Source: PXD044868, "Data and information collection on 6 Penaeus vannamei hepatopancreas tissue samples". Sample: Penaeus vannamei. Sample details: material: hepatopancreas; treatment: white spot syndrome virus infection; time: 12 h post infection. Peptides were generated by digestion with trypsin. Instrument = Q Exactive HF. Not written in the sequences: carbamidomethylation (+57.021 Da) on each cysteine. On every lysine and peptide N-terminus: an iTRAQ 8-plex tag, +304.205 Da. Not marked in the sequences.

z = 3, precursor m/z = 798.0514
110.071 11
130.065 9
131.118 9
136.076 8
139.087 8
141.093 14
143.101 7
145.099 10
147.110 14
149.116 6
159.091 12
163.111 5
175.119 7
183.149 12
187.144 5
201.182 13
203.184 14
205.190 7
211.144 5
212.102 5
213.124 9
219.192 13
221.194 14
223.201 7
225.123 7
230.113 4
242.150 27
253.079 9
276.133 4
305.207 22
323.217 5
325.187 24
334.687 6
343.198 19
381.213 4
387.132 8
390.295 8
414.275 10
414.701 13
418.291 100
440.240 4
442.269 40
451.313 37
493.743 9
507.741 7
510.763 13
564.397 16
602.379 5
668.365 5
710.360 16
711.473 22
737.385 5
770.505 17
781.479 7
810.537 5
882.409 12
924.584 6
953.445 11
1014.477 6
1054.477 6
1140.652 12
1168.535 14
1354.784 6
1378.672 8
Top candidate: HPECWPINTAGDAFYGPR
Estimated confidence: very strong, 99%
Other possibilities: nothing close
Modified residues: only the fixed ones
Formula: C101[13C]7H154N29[15N]O30S
Theoretical neutral mass: 2391.1373 Da
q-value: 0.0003
Protein: Peroxinectin (C7M84_016594, A0A3R7Q0J4)
Protein's organism: Penaeus vannamei
Measured neutral mass: 2391.132 Da
Ion assignments: 110.071: immonium H; 136.076: immonium Y; 159.091: immonium W; 175.119: y1; 212.102: TAG-H2O internal; 230.113: TAG internal; 325.187: PIN internal; 334.687: b3^2; 387.132: PEC internal; 414.275: a1; 414.701: b4^2; 442.269: b1; 507.741: b5^2; 668.365: b3; 710.360: y6; 882.409: y8; 953.445: y9; 1014.477: b5; 1168.535: y11; 1378.672: y13